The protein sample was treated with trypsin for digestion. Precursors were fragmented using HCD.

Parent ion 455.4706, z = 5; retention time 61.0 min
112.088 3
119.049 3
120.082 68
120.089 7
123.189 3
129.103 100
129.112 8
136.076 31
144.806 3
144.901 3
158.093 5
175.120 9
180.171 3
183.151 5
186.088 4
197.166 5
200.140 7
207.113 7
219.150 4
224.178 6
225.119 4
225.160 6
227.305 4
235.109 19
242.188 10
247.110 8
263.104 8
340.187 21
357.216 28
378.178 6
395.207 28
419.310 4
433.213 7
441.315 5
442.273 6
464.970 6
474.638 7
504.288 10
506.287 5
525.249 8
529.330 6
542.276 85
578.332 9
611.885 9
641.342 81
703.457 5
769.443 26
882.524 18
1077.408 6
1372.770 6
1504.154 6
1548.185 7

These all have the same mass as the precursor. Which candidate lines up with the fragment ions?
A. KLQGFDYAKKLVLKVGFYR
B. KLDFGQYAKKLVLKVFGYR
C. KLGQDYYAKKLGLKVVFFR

It is B, KLDFGQYAKKLVLKVFGYR.

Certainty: very strong
Fragment matches: 112.09 [imm(R-NH3)], 120.08 [imm(F)], 136.08 [imm(Y)], 158.09 [y1-NH3], 175.12 [y1], 186.09 [int GQ], 200.14 [int AK], 207.11 [int YA-CO], 224.18 [b2-H2O], 225.16 [b2-NH3], 235.11 [int YA], 242.19 [b2], 263.10 [int DF], 340.19 [b3-NH3], 357.22 [b3], 378.18 [y3-NH3], 395.21 [y3], 433.21 [int LDFG], 474.64 [y12^3+], 504.29 [b4], 525.25 [y4-NH3], 542.28 [y4], 611.89 [y10^2+], 641.34 [y5], 769.44 [y6], 882.52 [y7]